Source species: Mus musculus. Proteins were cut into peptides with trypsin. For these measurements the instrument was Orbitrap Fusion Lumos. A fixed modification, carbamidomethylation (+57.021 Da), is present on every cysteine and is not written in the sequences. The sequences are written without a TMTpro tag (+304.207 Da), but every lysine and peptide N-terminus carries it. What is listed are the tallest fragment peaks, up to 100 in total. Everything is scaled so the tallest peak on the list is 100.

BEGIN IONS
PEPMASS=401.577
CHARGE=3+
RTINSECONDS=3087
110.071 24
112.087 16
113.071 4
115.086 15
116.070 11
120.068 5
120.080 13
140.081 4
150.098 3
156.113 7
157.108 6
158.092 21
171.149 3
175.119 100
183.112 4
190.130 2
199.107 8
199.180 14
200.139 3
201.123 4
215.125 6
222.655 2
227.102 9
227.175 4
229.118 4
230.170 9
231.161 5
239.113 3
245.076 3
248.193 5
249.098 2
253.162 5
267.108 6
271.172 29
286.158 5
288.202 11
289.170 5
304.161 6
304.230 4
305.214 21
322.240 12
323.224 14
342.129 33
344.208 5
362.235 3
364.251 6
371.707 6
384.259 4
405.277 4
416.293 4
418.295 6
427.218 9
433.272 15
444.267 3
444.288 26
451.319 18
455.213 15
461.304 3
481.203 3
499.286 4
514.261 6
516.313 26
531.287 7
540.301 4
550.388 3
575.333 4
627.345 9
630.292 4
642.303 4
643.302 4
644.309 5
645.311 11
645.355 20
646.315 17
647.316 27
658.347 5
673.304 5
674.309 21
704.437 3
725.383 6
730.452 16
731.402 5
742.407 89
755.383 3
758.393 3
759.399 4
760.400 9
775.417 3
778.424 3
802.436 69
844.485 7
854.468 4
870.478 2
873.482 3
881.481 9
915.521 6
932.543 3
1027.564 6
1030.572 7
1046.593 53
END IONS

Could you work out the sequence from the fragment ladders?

The 3+ precursor ion, m/z 401.577, has neutral mass 1201.709 Da.

With water plus a proton (19.018) as the starting point, the y ladder from the C-terminus reads:
y1 175.119: +156.101 = R
y2 288.202: +113.083 = L/I
y4 516.313: +228.111 = a mass that would fit D + L/I, or E + V, or M + P
y5 645.355: +129.042 = E
y6 742.407: +97.052 = P
MH+ minus the last y ion: 460.31 = R with the terminal +304.21

Starting from a proton (1.007), the b series reads from the N-terminus:
b? 802.436: +801.429 = unidentified residues
b? 915.521: +113.085 = L/I
MH+ less water exceeds the last b ion by 269.18, corresponding to a mass that would fit L/I + R

Joining the ladders at b 802.436 and y 516.313: 115.03 = D

The assignment is RPEDLIR, and calculation gives its mass as 1201.710 Da. The ladders do not distinguish L from I.

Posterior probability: 99%
Ions assigned: Imm-R-NH3 at 112.087, y1-H2O+ at 157.108, y1-NH3+ at 158.092, y1+ at 175.119, b1++ at 231.161, y2+ at 288.202, whole tag at 305.214, internal PED at 342.129, b3++ at 344.208, y6++ at 371.707, y3-NH3+ at 384.259, internal PEDL at 455.213, y4-NH3+ at 499.286, y4+ at 516.313, y5-H2O+ at 627.345, y5+ at 645.355, y6-NH3+ at 725.383, y6+ at 742.407, b4+ at 802.436, b5+ at 915.521